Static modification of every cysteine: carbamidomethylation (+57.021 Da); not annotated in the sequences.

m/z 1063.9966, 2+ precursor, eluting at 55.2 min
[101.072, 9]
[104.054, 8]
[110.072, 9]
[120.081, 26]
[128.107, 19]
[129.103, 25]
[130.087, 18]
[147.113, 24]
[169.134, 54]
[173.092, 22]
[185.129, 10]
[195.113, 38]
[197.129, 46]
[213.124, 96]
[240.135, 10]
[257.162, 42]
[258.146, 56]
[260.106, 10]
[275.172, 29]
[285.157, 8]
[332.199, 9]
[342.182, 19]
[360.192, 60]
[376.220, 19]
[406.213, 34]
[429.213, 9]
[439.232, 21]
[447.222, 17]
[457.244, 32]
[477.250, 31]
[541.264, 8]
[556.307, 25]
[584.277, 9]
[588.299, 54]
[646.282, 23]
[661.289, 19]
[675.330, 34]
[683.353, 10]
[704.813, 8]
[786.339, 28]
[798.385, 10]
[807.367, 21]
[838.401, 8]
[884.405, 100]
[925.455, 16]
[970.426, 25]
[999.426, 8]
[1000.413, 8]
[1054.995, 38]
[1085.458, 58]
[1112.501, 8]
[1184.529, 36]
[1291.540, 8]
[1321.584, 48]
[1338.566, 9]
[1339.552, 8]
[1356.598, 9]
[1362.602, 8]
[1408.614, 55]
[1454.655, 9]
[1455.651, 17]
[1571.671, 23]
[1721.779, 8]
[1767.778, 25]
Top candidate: (+42.01)-LGFPVYSHVDYSNEAMQK (prob. 85%) or other (prob. 15%)
Modifications: acetylation on the N-terminus | Calculated monoisotopic mass: 2125.9779 Da | Error: +0.4 ppm | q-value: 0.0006 | Taxon: Homo sapiens | Residues the ladder does not order: L1-G2, S12-E14
Assigned peaks: 101.072 is imm. Q, 104.054 is imm. M, 110.072 is imm. H, 120.081 is imm. F, 128.107 is a_1, 129.103 is y_1-H2O, 130.087 is y_1-NH3, 147.113 is y_1, 169.134 is internal PV-CO, 185.129 is a_2, 195.113 is b_2-H2O, 197.129 is internal PV, 213.124 is b_2, 257.162 is y_2-H2O, 258.146 is y_2-NH3, 260.106 is internal MQ, 275.172 is y_2, 332.199 is a_3, 342.182 is b_3-H2O, 360.192 is b_3, 406.213 is y_3, 439.232 is b_4-H2O, 447.222 is internal PVYS, 457.244 is b_4, 477.250 is y_4, 556.307 is b_5, 661.289 is y_11(2+), 683.353 is internal PVYSHV, 704.813 is y_12(2+), 786.339 is y_13(2+), 807.367 is y_7, 884.405 is y_15(2+), 925.455 is b_8-H2O, 970.426 is y_8, 1054.995 is precursor-H2O(2+), 1085.458 is y_9, 1184.529 is y_10, 1321.584 is y_11, 1408.614 is y_12, 1571.671 is y_13, 1721.779 is b_15

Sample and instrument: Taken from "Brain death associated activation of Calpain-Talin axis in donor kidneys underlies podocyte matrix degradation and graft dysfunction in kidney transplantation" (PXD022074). Species sampled: Homo sapiens. Sample details: run type: fraction series; material: kidney cortex biopsy, pooled; fraction: gel slice 17. Protein digestion was performed with trypsin. Measurements were performed with Q Exactive HF as the instrument.